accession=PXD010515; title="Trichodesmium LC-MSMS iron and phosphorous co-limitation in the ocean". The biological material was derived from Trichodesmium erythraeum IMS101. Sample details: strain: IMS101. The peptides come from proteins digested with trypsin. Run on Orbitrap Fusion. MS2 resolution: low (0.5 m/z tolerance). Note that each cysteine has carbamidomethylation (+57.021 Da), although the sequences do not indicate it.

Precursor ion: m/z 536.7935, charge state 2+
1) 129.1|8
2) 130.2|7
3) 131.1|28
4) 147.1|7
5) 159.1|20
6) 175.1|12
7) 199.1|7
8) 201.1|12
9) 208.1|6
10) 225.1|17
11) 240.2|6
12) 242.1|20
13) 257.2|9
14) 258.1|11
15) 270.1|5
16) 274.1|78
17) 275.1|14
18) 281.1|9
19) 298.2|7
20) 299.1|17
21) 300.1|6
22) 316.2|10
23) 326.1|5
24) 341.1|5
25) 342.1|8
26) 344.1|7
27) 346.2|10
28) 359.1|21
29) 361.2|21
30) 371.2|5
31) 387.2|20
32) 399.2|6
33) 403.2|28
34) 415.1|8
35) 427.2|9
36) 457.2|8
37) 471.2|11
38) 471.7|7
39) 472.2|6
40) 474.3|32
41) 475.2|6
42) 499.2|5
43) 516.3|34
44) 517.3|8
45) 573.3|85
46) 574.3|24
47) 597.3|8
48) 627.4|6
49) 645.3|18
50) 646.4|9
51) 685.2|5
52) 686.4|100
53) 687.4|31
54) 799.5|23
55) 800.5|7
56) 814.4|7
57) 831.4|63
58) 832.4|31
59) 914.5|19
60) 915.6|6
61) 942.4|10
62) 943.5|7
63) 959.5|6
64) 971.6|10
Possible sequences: {"IQWELGAQK": "secure"}
Modifications: none
Molecular formula: C49H77N13O14
Monoisotopic mass: 1071.5713 Da
Precursor mass error: +1.1 ppm
Protein's organism: Trichodesmium erythraeum
Observed mass: 1071.572 Da
Residues the ladder does not order: none
Assignments:
1) 129.1|8 [y1-H2O]
2) 130.2|7 [none]
3) 131.1|28 [none]
4) 147.1|7 [y1]
5) 159.1|20 [imm W]
6) 175.1|12 [none]
7) 199.1|7 [none]
8) 201.1|12 [none]
9) 208.1|6 [none]
10) 225.1|17 [b2-NH3]
11) 240.2|6 [none]
12) 242.1|20 [b2]
13) 257.2|9 [y2-H2O]
14) 258.1|11 [y2-NH3]
15) 270.1|5 [none]
16) 274.1|78 [none]
17) 275.1|14 [y2]
18) 281.1|9 [none]
19) 298.2|7 [none]
20) 299.1|17 [none]
21) 300.1|6 [none]
22) 316.2|10 [none]
23) 326.1|5 [none]
24) 341.1|5 [none]
25) 342.1|8 [none]
26) 344.1|7 [none]
27) 346.2|10 [y3]
28) 359.1|21 [none]
29) 361.2|21 [none]
30) 371.2|5 [none]
31) 387.2|20 [none]
32) 399.2|6 [none]
33) 403.2|28 [y4]
34) 415.1|8 [none]
35) 427.2|9 [none]
36) 457.2|8 [none]
37) 471.2|11 [y8-H2O++]
38) 471.7|7 [none]
39) 472.2|6 [none]
40) 474.3|32 [none]
41) 475.2|6 [none]
42) 499.2|5 [y5-NH3]
43) 516.3|34 [y5]
44) 517.3|8 [y5 iso1]
45) 573.3|85 [none]
46) 574.3|24 [none]
47) 597.3|8 [none]
48) 627.4|6 [y6-H2O]
49) 645.3|18 [y6]
50) 646.4|9 [y6 iso1]
51) 685.2|5 [none]
52) 686.4|100 [none]
53) 687.4|31 [none]
54) 799.5|23 [none]
55) 800.5|7 [none]
56) 814.4|7 [y7-NH3]
57) 831.4|63 [y7]
58) 832.4|31 [y7 iso1]
59) 914.5|19 [none]
60) 915.6|6 [none]
61) 942.4|10 [y8-NH3]
62) 943.5|7 [y8-NH3 iso1]
63) 959.5|6 [y8]
64) 971.6|10 [none]